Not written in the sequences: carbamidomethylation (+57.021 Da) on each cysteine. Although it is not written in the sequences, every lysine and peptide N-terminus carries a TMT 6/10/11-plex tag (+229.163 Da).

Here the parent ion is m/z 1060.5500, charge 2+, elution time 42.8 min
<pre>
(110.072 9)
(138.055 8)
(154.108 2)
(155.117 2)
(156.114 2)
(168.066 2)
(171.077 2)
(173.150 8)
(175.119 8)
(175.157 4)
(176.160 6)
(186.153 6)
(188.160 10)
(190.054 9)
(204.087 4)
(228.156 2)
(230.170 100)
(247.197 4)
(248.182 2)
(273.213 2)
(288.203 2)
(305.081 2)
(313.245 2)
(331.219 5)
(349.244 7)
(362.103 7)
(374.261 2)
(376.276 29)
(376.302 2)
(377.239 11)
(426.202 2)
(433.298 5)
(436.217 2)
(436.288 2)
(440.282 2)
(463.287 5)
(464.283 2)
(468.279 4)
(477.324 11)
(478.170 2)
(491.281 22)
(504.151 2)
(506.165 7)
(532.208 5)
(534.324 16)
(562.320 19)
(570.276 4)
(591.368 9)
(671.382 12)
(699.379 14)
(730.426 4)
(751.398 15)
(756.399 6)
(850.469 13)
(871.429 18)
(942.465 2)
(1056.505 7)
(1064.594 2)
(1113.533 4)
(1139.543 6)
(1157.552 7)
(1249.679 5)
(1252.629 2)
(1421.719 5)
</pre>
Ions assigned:
- y1, 376.276
- y2, 477.324
- y3, 591.368
- y4, 751.398
- y5, 850.469
- y7, 1064.594
- y9, 1249.679
- y11, 1421.719
- b1, 377.239
- b2, 491.281
- b3, 562.320
- b4, 699.379
- b5, 756.399
- b6, 871.429
- b7, 942.465
- b8, 1056.505
- b9, 1157.552
- b9-H2O, 1139.543
- b9-H2O^2, 570.276
- b10-H2O, 1252.629
- a1, 349.244
- a2, 463.287
- a3, 534.324
- a4, 671.382
- immonium H, 110.072
- whole tag, 230.170
Proposed peptides:
- FNAHGDANTIVCNTK (0.90)
Chemical formula: C85[13C]8H148N24[15N]2O28S | Error: -1.5 ppm | Intensity explained: 71% | Backbone bonds with an ion: 14 of 14 | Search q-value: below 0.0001

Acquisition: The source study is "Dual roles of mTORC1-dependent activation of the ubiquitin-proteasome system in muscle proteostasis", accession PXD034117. Sample species: Mus musculus. Conditions of this sample: material: skeletal muscle. The proteins had been digested by trypsin. Data acquired on Q Exactive HF.